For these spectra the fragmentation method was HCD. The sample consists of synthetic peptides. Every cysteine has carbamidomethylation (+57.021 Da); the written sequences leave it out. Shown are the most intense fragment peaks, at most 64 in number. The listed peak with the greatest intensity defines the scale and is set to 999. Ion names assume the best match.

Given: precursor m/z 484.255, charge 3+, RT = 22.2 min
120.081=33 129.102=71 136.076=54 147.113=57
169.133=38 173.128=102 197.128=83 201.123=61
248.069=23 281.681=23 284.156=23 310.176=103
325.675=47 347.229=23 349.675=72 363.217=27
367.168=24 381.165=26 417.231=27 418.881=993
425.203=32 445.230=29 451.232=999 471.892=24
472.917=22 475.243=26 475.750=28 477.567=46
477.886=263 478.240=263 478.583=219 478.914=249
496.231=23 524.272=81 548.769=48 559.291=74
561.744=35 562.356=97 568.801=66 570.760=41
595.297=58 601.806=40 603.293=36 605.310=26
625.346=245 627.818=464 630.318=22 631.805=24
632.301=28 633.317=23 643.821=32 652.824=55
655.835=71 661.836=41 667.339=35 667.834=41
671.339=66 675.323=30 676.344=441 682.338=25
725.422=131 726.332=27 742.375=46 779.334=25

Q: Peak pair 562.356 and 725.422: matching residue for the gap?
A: The peaks are 163.066 apart, matching tyrosine (Y) with residue mass 163.063.

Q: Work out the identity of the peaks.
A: 147.11 = y1 +K; 347.23 = y3 +TV; 562.36 = y5 +SK; 281.68 = y5²⁺; 725.42 = y6 +Y; 363.22 = y6²⁺; 559.29 = y9²⁺ +NFM; 627.82 = y10²⁺ +H; 418.88 = y10³⁺; 676.34 = y11²⁺ +P; 451.23 = y11³⁺; 197.13 = b2 +VP; 595.30 = b5 +HNF; 726.33 = b6 +M; 603.29 = b10²⁺; 652.82 = b11²⁺ +V; 129.10 = y1-H2O; 667.34 = y11-H2O²⁺; 667.83 = y11-NH3²⁺; 643.82 = b11-H2O²⁺; 169.13 = a2; 478.58 = precursor-NH3³⁺; 496.23 = PHNF internal; 120.08 = imm. F; 136.08 = imm. Y; 478.91 = precursor-NH3³⁺ iso1

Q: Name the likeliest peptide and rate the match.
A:
1. VPHNFMYSKTVK [0.99]